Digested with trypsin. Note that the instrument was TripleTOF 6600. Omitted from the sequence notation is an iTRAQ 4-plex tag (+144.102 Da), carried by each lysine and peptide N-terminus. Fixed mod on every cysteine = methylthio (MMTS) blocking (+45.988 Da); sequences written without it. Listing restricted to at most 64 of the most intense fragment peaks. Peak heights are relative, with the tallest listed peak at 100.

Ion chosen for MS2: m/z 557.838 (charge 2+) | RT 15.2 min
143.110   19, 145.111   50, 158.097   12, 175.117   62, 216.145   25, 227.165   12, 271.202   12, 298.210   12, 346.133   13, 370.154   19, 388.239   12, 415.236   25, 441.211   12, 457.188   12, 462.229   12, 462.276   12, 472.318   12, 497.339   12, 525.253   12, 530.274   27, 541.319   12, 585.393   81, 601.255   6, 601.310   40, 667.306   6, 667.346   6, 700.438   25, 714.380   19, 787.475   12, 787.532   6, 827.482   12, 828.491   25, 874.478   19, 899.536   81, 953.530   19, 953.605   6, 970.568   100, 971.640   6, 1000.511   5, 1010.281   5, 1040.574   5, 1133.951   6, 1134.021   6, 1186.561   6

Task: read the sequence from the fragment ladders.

The precursor at m/z 557.838 with charge 2+ has a neutral mass of 1113.661 Da.

y ions in order from the C-terminus, measured from water plus a proton (19.018):
y1 175.117: +156.099 = R
y? 700.438: +525.321 = a stretch that the mass alone does not identify
y? 828.491: +128.053 = Q
y? 899.536: +71.045 = A
Subtract the last y ion from the whole peptide (MH+): 215.13 = A with the terminal +144.10

The b series is read from the N-terminus and starts from a proton (1.007):
b1 216.145: +215.138 = A with the terminal +144.10
b3 415.236: +199.091 = a gap, perhaps A + Q
b4 530.274: +115.038 = D
b5 601.310: +71.036 = A
b6 714.380: +113.070 = L/I
b7 827.482: +113.102 = L/I
Subtracting water and the last b ion from MH+: 269.18 = a gap, perhaps L/I + R

b 827.482 plus y 175.117 differs from the neutral mass plus two protons by 113.08 = L/I

Match: AAQDALLLR, calculated mass 1113.663 Da. Telling L from I takes more than these masses.

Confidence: 99%
Peak assignments: 175.117 -> y1+, 700.438 -> y6+, 828.491 -> y7+, 899.536 -> y8+, 216.145 -> b1+, 415.236 -> b3+, 530.274 -> b4+, 601.310 -> b5+, 714.380 -> b6+, 827.482 -> b7+, 497.339 -> y4-NH3+, 298.210 -> int(ALL), 145.111 -> cleaved tag